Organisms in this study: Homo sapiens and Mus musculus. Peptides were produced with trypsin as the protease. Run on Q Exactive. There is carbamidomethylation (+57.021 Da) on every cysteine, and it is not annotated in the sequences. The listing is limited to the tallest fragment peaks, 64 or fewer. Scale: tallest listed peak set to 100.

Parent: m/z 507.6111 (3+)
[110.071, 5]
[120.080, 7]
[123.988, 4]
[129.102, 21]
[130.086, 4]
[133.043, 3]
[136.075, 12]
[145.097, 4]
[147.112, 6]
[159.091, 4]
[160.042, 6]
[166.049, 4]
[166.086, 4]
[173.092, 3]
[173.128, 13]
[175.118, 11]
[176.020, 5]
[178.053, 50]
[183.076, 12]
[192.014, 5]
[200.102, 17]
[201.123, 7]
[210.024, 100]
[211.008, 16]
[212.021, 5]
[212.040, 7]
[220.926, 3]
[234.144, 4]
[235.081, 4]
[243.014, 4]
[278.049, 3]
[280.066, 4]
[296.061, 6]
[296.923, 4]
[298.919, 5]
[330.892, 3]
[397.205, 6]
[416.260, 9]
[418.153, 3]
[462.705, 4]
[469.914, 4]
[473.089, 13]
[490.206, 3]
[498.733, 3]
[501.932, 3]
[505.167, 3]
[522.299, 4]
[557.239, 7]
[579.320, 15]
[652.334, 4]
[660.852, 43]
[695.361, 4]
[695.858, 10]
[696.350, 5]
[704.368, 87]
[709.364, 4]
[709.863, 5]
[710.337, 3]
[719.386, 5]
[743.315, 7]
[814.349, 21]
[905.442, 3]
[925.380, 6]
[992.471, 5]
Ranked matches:
1. LSYNVREKDIQR - 99%
PTMs: none
Monoisotopic mass: 1519.8107 Da
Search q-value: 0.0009
Order taken from the database: V5-D9, I10-Q11
Matched peaks: 175.118 = y1, 416.260 = y3, 522.299 = y8²⁺, 579.320 = y9²⁺, 660.852 = y10²⁺, 704.368 = y11²⁺, 469.914 = y11³⁺, 201.123 = b2, 652.334 = y10-NH3²⁺, 695.361 = y11-H2O²⁺, 695.858 = y11-NH3²⁺, 173.128 = a2, 501.932 = precursor-NH3³⁺, 136.075 = imm(Y)